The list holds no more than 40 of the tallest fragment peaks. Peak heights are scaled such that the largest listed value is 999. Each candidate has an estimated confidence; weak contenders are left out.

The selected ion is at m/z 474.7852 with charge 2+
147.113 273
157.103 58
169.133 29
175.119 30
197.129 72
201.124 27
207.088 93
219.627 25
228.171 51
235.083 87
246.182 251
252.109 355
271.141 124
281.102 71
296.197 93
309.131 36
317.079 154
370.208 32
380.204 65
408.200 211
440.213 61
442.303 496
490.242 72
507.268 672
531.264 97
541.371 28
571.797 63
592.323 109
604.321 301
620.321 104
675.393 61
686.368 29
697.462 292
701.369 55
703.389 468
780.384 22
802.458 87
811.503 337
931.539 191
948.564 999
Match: HNGVVPVVK
P(correct): 0.99
Modifications: none | Molecular formula: C43H73N13O11 | Error: +0.6 ppm | Bond coverage: 8 of 8 | Protein match: Leucine--tRNA ligase, cytoplasmic (Lars1, Q8BMJ2) | Taxon: Mus musculus
Explained peaks: 147.113 (y1) | 169.133 (internal VP-CO) | 197.129 (internal VP) | 228.171 (y2-H2O) | 235.083 (b2-NH3) | 246.182 (y2) | 252.109 (b2) | 271.141 (internal NGV) | 296.197 (internal VVP) | 309.131 (b3) | 370.208 (internal NGVV) | 380.204 (a4) | 408.200 (b4) | 442.303 (y4) | 490.242 (b5-NH3) | 507.268 (b5) | 541.371 (y5) | 604.321 (b6) | 675.393 (a7) | 686.368 (b7-NH3) | 697.462 (y7) | 703.389 (b7) | 802.458 (b8) | 811.503 (y8) | 948.564 (precursor)

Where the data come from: The biological source of the sample is Mus musculus. The sample: material: RNA pull-down eluate from differentiated neuronal cell lysate; extract: desthiobiotinylated RNA affinity purification. Digestion: trypsin. The instrument used was Q Exactive HF. Where isotope peaks gave a fragment's charge, it was converted to its singly charged m/z.